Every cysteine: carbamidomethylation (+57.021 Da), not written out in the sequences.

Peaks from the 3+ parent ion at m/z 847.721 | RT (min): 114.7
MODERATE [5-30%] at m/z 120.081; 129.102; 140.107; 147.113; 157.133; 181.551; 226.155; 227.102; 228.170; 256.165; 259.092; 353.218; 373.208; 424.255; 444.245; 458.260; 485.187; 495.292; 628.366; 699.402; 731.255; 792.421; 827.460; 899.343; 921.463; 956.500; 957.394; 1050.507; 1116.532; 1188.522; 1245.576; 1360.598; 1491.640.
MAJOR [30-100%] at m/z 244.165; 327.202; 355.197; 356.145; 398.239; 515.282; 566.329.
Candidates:
1. K[+56.0262]AAAPAPEEEMDECEQALAAEPK, weak, 45%
2. [+56.0262]-KAAAPAPEEEMDECEQALAAEPK, weak, 40%
Neutral mass: 2540.141 Da
Annotated peaks (top candidate):
m/z 244.17: y2
m/z 566.33: b6
m/z 327.20: b3
m/z 398.24: b4
m/z 515.28: y5
m/z 355.20: y3-H2O
m/z 356.15: internal PEE
m/z 256.17: b2
m/z 1360.60: y12
m/z 699.40: y7
m/z 628.37: y6
m/z 444.25: y4
m/z 1116.53: y10
m/z 373.21: y3
m/z 485.19: internal PEEE
m/z 731.26: internal PEEEMD
m/z 1050.51: b10
m/z 227.10: internal PE
m/z 827.46: y8
m/z 129.10: y1-H2O
m/z 956.50: y9
m/z 921.46: b9
m/z 147.11: y1
m/z 226.16: y2-H2O
m/z 495.29: b5
m/z 957.39: b17^2
m/z 1491.64: y13
m/z 792.42: b8
m/z 157.13: a1
m/z 228.17: a2
m/z 1245.58: y11
m/z 259.09: internal EE

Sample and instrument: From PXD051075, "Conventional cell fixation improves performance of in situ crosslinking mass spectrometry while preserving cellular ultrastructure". Species in the dataset: Escherichia coli and Homo sapiens. Proteolysis: trypsin. Data were collected with HCD fragmentation on Orbitrap Eclipse.